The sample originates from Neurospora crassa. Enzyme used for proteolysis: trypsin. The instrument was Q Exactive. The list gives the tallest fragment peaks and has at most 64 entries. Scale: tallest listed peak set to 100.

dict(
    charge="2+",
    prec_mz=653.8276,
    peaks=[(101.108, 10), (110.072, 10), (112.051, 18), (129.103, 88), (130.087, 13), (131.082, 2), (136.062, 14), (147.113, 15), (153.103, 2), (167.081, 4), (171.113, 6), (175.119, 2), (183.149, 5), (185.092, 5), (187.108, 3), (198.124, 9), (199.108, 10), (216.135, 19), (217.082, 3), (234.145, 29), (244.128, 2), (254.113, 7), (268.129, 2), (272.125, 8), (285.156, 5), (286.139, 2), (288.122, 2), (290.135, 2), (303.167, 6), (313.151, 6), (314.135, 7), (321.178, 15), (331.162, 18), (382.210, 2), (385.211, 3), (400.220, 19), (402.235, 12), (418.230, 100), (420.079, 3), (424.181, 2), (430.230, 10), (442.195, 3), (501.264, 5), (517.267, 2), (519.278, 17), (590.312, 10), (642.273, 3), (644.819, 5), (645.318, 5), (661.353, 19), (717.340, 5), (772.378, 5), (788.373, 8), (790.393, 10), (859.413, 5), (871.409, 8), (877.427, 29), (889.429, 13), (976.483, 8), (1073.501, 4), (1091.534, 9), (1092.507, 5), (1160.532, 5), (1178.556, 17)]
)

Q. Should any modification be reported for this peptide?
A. No modification to report.

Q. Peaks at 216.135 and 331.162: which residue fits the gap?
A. The residue mass of aspartate (D) is 115.027, which matches the gap of 115.027.

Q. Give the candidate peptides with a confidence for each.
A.
1. KSDVSEAATPSSK | 99%

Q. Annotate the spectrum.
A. 101.108: a1, 129.103: y1-H2O, 130.087: y1-NH3, 147.113: y1, 167.081: internal PS-H2O, 185.092: internal PS, 187.108: internal VS, 198.124: b2-H2O, 199.108: b2-NH3, 216.135: b2, 217.082: internal SE, 234.145: y2, 244.128: internal AAT, 254.113: internal EAA-H2O, 268.129: internal TPS-H2O, 272.125: internal EAA, 286.139: internal TPS, 288.122: internal SEA, 303.167: a3, 313.151: b3-H2O, 314.135: b3-NH3, 321.178: y3, 331.162: b3, 400.220: y4-H2O, 402.235: a4, 418.230: y4, 430.230: b4, 501.264: y5-H2O, 517.267: b5, 519.278: y5, 590.312: y6, 644.819: prec-H2O 2+, 645.318: prec-NH3 2+, 661.353: y7, 717.340: b7, 772.378: y8-H2O, 788.373: b8, 790.393: y8, 859.413: y9-H2O, 871.409: b9-H2O, 877.427: y9, 889.429: b9, 976.483: y10, 1073.501: b11, 1091.534: y11, 1160.532: b12, 1178.556: y12

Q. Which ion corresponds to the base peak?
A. The identity of the m/z 418.230 peak is y4: the last 4 residues (PSSK), charge 1+.

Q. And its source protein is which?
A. Uncharacterized protein (NCU01145, V5IMU8), residues 97 to 109.

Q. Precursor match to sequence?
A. Calculation gives m/z 653.8279, hence an error of -0.4 ppm.